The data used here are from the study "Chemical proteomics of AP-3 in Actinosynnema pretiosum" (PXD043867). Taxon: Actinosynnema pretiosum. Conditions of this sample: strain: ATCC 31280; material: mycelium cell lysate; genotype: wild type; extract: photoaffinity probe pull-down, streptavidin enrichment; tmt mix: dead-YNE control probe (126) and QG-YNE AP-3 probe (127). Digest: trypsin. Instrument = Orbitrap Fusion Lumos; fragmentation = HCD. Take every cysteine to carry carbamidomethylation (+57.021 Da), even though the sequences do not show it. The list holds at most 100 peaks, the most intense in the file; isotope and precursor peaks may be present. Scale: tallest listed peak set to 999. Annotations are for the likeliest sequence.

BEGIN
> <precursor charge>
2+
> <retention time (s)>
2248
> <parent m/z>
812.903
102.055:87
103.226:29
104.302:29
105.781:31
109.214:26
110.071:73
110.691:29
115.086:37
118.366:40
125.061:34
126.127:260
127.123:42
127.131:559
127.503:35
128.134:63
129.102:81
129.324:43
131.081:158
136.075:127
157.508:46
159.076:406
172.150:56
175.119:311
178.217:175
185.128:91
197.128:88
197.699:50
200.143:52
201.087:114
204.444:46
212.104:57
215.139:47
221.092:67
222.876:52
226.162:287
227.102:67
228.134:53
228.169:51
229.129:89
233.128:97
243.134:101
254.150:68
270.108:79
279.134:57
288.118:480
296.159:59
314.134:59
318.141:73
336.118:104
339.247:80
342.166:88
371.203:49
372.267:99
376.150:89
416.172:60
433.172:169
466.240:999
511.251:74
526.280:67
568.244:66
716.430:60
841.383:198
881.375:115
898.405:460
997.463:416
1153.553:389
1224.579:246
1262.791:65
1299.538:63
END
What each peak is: 175.119 y1 +R, 466.240 y4 +GYA, 841.383 y7 +PYD, 898.405 y8 +G, 997.463 y9 +V, 1153.553 y11 +GV, 159.076 b2 +SA, 288.118 b3 +E, 229.129 y2-NH3, 881.375 y8-NH3, 270.108 b3-H2O, 511.251 b6-H2O, 131.081 a2, 185.128 internal LA, 201.087 internal AE, 215.139 internal EL-CO, 221.092 internal GY, 228.134 internal AGV, 243.134 internal EL, 254.150 internal VGP, 318.141 internal GPY, 336.118 internal YDG, 376.150 internal PYD, 433.172 internal GPYD, 102.055 E immonium, 136.075 Y immonium
Top candidate: SAELAGVVGPYDGYAR
ID confidence: confident
Mods: none; Elemental formula: C72H109N19O24; Calculated mass: 1623.7893 Da; Bonds covered: 8 of 15; Source protein: Vitamin B12-dependent ribonucleotide reductase (KCV87_13300, A0AA45LAX6); Residues: 478-493; Observed mass: 1623.791 Da; Order taken from the database: S1-A2, L4-A5, G6-V7, P10-D12, G13-A15